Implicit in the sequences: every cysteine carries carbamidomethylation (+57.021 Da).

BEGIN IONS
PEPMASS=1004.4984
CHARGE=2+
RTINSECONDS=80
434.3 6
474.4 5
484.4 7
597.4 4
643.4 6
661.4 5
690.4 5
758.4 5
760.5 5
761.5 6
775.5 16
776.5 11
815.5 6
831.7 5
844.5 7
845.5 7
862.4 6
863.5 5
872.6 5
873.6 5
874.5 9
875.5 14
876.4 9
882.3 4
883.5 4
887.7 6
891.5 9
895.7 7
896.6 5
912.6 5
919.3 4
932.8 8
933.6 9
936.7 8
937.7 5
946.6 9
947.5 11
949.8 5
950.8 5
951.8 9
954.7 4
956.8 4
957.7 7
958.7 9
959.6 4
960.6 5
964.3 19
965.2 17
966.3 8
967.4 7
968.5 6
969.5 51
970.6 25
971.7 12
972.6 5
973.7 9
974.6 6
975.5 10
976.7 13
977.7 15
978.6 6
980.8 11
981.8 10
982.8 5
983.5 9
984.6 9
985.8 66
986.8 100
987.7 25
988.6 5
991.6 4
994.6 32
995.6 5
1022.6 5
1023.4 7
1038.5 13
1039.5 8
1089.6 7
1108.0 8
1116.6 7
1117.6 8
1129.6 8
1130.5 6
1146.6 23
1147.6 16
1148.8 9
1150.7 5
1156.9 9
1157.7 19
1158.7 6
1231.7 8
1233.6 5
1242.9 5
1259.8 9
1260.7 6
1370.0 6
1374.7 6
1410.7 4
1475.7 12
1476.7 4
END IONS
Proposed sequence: FNSAITN(+0.98)LGNTVNNLTSAR
Estimated confidence: likely
Lower-ranked matches: FN(+0.98)SAITNLGNTVNNLTSAR (unlikely)
Positional isomers that this scan does not fully resolve.
Assigned peaks (best match): y4 = 434.3, y6 = 661.4, y7 = 775.5, y8 = 874.5, y9 = 975.5, y10 = 1089.6, y11 = 1146.6, y12 = 1259.8, y13 = 1374.7, y14 = 1475.7, b8 = 862.4, b12 = 1233.6, y6-H2O = 643.4, y7-NH3 = 758.4, y11-NH3 = 1129.6, b8-H2O = 844.5, b11-H2O = 1116.6, b11-NH3 = 1117.6, a9 = 891.5, y11-NH3 iso1 = 1130.5, y11 iso1 = 1147.6, y12 iso1 = 1260.7, y14 iso1 = 1476.7

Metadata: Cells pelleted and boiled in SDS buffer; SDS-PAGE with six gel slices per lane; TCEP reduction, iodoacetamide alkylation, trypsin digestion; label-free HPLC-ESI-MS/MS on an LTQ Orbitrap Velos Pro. Digestion: trypsin. Instrument | LTQ Orbitrap Velos. MS2 resolution: low (0.5 m/z tolerance).